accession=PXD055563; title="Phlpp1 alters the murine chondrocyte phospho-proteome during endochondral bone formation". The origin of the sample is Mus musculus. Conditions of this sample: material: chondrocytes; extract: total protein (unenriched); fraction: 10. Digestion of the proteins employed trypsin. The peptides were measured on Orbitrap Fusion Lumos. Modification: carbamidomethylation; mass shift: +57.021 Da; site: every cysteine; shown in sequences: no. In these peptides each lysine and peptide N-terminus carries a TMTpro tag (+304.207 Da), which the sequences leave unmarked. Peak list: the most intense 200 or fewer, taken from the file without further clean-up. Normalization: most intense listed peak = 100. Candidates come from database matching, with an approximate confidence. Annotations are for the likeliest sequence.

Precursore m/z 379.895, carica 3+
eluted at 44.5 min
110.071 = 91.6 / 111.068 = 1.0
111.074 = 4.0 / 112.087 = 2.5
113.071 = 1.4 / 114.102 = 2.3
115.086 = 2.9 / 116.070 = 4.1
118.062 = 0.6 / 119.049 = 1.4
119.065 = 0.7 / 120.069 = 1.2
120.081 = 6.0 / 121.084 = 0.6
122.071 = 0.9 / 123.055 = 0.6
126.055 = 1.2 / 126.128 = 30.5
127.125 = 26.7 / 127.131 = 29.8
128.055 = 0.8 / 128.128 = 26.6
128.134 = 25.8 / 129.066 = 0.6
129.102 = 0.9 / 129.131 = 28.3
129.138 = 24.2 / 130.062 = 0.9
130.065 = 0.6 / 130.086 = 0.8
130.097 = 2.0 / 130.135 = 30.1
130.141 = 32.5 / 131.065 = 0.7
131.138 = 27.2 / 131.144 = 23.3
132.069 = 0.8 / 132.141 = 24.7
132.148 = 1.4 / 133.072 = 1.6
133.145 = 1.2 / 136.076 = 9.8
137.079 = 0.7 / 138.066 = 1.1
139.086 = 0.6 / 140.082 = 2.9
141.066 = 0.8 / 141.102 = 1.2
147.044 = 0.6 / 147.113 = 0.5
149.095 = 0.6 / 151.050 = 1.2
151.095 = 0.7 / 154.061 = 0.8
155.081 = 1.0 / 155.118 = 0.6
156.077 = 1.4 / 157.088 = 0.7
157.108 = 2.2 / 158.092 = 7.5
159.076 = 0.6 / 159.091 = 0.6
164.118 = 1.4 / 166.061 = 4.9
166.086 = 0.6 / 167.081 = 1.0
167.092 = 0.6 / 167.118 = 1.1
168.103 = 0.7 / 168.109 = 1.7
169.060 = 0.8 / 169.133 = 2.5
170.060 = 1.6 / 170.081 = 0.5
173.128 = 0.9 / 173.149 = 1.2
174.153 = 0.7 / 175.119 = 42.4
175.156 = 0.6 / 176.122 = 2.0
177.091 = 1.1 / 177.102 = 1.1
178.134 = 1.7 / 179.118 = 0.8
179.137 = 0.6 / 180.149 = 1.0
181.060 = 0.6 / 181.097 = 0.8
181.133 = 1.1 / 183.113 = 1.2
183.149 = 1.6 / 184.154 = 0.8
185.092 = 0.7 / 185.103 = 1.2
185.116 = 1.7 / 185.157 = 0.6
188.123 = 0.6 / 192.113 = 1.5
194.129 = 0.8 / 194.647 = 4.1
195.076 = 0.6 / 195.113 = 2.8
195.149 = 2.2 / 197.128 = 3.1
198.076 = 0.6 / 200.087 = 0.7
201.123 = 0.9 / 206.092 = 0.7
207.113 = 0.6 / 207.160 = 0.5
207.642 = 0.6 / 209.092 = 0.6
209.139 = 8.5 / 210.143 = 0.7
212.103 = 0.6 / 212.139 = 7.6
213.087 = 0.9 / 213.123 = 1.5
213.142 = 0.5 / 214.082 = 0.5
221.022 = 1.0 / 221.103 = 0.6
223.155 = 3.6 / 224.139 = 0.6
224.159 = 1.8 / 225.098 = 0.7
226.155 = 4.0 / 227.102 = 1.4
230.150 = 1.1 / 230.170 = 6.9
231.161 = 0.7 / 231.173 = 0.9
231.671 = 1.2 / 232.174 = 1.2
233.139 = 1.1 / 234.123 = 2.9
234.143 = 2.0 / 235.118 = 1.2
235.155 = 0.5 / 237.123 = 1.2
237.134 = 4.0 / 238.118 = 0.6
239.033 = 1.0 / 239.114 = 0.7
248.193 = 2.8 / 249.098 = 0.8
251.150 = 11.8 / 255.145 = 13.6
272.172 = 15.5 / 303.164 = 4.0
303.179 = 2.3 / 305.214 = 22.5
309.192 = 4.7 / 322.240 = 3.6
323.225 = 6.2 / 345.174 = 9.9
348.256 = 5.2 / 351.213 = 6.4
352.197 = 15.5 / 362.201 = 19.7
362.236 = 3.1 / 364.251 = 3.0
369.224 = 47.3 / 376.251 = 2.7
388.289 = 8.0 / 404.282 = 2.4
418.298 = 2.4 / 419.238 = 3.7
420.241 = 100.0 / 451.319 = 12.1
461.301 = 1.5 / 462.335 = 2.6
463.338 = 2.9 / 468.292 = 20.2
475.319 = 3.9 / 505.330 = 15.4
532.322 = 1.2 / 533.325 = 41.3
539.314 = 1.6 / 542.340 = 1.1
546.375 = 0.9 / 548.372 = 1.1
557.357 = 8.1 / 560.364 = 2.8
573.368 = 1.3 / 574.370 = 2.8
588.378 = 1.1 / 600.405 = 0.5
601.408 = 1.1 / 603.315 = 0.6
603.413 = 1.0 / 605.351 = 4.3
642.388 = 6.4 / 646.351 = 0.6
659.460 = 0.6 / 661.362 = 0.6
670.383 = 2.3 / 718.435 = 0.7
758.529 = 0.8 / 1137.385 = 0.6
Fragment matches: 110.07 [imm H]; 111.07 [imm H isotope]; 112.09 [imm R-17]; 126.13 [reporter]; 127.13 [reporter]; 127.13 [reporter]; 128.13 [reporter]; 128.13 [reporter]; 129.13 [reporter]; 129.14 [reporter]; 130.14 [reporter]; 130.14 [reporter]; 131.14 [reporter]; 131.14 [reporter]; 132.14 [reporter]; 132.15 [reporter]; 133.15 [reporter]; 157.11 [y1-18]; 158.09 [y1-17]; 167.12 [internal PP-28]; 169.13 [internal VP-28]; 175.12 [y1]; 176.12 [y1 isotope]; 185.12 [y3^2+]; 195.11 [internal PP]; 197.13 [internal VP]; 209.14 [internal HV-28]; 210.14 [internal HV-28 isotope]; 223.16 [internal IH-28]; 237.13 [internal HV]; 251.15 [internal IH]; 255.15 [y2-17]; 272.17 [y2]; 303.18 [y5^2+]; 305.21 [tag ion]; 351.21 [y3-18]; 352.20 [y3-17]; 369.22 [y3]; 420.24 [b1]; 468.29 [y4]; 505.33 [a2]; 533.33 [b2]; 605.35 [y5]; 642.39 [a3]; 670.38 [b3]; 718.44 [y6]
Peptide matches:
1. DIHVPPR: very high, 99%
Elemental formula: C45[13C]7H85N13[15N]2O13
Monoisotopic mass: 1136.6627 Da
Bond coverage: 6 of 6
Protein: Stomatin-like protein 2, mitochondrial (Stoml2, Q99JB2)
Residues: 179-185
Taxon: Mus musculus
Order not shown by the fragments: none